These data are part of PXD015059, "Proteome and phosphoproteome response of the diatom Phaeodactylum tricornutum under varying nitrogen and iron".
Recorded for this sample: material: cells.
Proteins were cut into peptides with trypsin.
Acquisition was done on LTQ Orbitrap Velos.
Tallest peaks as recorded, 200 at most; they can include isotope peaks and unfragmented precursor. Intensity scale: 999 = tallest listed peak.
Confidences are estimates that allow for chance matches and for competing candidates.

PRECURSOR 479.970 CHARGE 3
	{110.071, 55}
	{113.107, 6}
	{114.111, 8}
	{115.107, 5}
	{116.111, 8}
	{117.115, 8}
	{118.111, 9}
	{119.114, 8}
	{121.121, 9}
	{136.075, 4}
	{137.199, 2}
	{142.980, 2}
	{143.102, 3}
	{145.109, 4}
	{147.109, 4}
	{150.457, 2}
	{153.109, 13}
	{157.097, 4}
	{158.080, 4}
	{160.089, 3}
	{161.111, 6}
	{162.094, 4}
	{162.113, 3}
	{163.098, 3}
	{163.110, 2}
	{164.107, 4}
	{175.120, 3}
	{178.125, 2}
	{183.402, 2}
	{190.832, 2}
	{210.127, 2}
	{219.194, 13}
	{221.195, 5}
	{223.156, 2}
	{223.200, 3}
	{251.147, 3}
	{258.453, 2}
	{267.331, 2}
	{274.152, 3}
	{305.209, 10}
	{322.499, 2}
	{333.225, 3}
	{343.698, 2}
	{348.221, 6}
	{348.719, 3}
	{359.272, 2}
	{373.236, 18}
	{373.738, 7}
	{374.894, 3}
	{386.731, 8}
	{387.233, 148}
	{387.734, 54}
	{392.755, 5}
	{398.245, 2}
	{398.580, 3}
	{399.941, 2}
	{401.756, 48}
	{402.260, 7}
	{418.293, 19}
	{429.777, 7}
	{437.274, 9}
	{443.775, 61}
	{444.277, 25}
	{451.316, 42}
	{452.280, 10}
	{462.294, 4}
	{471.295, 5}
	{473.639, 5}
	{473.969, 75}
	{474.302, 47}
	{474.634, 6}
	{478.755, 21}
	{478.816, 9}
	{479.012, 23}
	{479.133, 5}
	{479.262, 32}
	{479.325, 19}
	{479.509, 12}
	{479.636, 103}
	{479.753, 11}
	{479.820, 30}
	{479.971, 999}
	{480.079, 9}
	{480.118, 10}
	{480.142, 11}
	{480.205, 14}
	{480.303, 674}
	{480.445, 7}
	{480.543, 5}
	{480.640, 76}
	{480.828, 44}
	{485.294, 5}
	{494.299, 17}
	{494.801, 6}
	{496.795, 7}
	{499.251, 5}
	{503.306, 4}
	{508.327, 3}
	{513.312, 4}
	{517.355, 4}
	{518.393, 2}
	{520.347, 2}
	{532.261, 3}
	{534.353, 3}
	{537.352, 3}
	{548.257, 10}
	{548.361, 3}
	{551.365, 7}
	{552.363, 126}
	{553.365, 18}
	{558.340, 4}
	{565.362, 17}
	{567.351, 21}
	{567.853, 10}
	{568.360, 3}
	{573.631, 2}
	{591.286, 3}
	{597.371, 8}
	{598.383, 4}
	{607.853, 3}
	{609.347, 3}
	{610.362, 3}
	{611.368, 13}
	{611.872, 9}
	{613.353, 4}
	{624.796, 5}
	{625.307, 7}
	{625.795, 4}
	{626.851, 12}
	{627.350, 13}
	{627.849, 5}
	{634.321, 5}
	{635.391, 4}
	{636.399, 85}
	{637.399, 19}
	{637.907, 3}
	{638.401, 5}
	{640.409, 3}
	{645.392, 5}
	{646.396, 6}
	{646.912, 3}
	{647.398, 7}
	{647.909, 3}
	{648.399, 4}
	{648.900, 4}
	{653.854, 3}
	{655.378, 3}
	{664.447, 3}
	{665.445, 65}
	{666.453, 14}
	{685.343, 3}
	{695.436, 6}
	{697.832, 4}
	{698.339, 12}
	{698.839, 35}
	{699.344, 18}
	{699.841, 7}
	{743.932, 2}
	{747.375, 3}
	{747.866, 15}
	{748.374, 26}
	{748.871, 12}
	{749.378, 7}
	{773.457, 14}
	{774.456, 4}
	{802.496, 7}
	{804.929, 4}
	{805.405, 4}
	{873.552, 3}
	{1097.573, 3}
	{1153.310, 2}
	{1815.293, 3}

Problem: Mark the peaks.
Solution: 110.07 = imm. H, 113.11 = reporter, 114.11 = reporter, 115.11 = reporter, 116.11 = reporter, 117.12 = reporter, 118.11 = reporter, 119.11 = reporter, 121.12 = reporter, 223.16 = internal-HL-CO, 251.15 = internal-HL, 305.21 = cleaved tag, 333.23 = y(3)++, 387.23 = b(4)++, 387.73 = b(4)++ M+1, 392.76 = y(4)-H2O++, 401.76 = y(4)++, 402.26 = y(4)++ M+1, 437.27 = y(5)++, 443.78 = b(5)++, 444.28 = b(5)++ M+1, 451.32 = y(1), 452.28 = b(1), 473.97 = precursor-H2O+++, 474.30 = precursor-H2O+++ M+1, 474.63 = precursor-H2O+++ M+2, 479.97 = precursor+++, 485.29 = b(6)-H2O++, 494.30 = b(6)++, 494.80 = b(6)++ M+1, 534.35 = y(2)-H2O, 552.36 = y(2), 553.37 = y(2) M+1, 565.36 = b(2), 636.40 = b(3), 637.40 = b(3) M+1, 638.40 = b(3) M+2, 665.45 = y(3), 666.45 = y(3) M+1, 773.46 = b(4), 774.46 = b(4) M+1, 802.50 = y(4), 873.55 = y(5)

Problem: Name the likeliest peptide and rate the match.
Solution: (itraq8)-FIAHLTK(itraq8) (99%)

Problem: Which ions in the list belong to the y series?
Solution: y1, y2, y3, y4 and y5.

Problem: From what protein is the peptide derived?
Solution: Heat shock protein 90 (PTTT1_LOCUS43166, A0A8J9X8K3), residues 438 to 444.

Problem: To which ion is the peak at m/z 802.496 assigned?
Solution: The identity of the m/z 802.496 peak is y(4): the last 4 residues (HLTK), charge 1+.